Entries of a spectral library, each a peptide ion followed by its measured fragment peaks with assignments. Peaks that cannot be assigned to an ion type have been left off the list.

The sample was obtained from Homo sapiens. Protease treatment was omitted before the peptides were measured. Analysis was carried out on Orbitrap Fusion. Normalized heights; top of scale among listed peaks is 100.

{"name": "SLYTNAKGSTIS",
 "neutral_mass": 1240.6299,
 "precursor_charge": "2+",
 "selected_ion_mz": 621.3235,
 "x": [86.095,136.076,173.128,201.124,219.134,265.118,364.187,379.162,450.198,465.235,503.255,592.331,650.313,663.368,777.410,878.458,922.463,1005.501,1023.510,1041.521,1108.604,1118.585,1136.589,1241.639],
 "I": [7,10,15,6,2,1,3,1,1,1,1,4,2,3,6,12,1,8,17,21,5,11,15,100],
 "assignment": ["immonium L/I","immonium Y","a2+","b2+","y2+","int. YT","b3+","int. YTN","int. YTNA","b4+","b10-H2O++","y6+","b6+","y7+","y8+","y9+","b9+","b10-H2O+","b10+","y10+","a11+","b11-H2O+","b11+","p+"]}
Probability: 99%

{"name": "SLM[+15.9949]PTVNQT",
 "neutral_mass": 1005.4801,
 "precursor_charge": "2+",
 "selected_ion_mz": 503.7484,
 "x": [84.044,86.096,87.055,120.065,173.128,201.123,230.113,348.159,362.167,627.319,641.326,642.309,645.327,659.336,759.370,788.359,887.426],
 "I": [35,40,12,19,57,59,12,26,30,19,25,15,59,30,17,100,19],
 "assignment": ["immonium Q-NH3","immonium L/I","immonium N","y1+","a2+","b2+","y2-H2O+","b3+","y3+","b6-H2O+","y6-H2O+","y6-NH3+","b6+","y6+","b7+","y7-H2O+","b8+"]}
Probability: 99%

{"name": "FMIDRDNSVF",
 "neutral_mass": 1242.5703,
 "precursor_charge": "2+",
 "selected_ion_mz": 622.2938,
 "x": [86.095,120.080,166.086,251.121,265.154,279.116,481.212,490.220,852.383,892.396,951.436,961.423,965.470,979.432,1050.509,1060.490,1078.501,1243.580],
 "I": [6,17,6,8,1,5,1,2,3,3,5,8,18,17,4,10,26,100],
 "assignment": ["immonium L/I","immonium F","y1+","a2+","y2+","b2+","b8-H2O++","b8++","y7+","b7+","a8+","b8-H2O+","y8+","b8+","a9+","b9-H2O+","b9+","p+"]}
Probability: 99%